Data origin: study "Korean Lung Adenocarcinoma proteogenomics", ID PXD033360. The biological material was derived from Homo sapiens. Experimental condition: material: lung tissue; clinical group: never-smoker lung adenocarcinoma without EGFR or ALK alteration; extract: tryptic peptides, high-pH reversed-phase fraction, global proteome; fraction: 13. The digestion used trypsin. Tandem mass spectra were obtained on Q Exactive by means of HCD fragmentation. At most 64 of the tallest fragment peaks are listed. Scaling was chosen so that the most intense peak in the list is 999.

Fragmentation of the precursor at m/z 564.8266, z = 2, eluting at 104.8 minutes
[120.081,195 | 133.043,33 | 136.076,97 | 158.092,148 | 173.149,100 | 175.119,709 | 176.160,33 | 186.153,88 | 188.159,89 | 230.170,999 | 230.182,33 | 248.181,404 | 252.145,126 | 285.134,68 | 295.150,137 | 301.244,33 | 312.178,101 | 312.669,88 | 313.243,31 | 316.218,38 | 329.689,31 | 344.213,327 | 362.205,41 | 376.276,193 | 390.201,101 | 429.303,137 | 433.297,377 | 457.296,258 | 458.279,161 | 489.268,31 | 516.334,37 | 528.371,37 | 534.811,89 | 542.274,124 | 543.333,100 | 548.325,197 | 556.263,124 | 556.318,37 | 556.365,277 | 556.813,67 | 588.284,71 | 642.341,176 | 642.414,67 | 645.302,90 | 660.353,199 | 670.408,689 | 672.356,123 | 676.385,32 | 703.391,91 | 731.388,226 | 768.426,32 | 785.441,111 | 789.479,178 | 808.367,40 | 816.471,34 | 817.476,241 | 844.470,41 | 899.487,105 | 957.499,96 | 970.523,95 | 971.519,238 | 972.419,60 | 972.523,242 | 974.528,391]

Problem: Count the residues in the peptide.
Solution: Its length is 7 residues.

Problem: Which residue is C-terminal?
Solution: That is arginine (R).

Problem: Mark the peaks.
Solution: 230.170 [tag ion], 175.119 [y1], 670.408 [b4], 344.213 [b1], 556.365 [b3], 457.296 [b2], 817.476 [b5], 120.081 [Imm-F], 789.479 [a5], 158.092 [y1-NH3], 429.303 [a2], 295.150 [y2-NH3], 556.263 [y4-NH3], 672.356 [y5], 785.441 [y6], 312.178 [y2], 642.414 [a4], 316.218 [a1], 556.318 [precursor-NH3 2+], 528.371 [a3]

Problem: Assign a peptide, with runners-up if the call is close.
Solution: (+229.16)-NLVNFHR (confidence 0.98)

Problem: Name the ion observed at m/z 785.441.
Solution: The signal at m/z 785.441 corresponds to y6, namely the last 6 residues (LVNFHR), charge 1+.

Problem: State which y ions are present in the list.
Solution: y1, y2, y5 and y6.

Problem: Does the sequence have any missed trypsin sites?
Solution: Zero missed sites.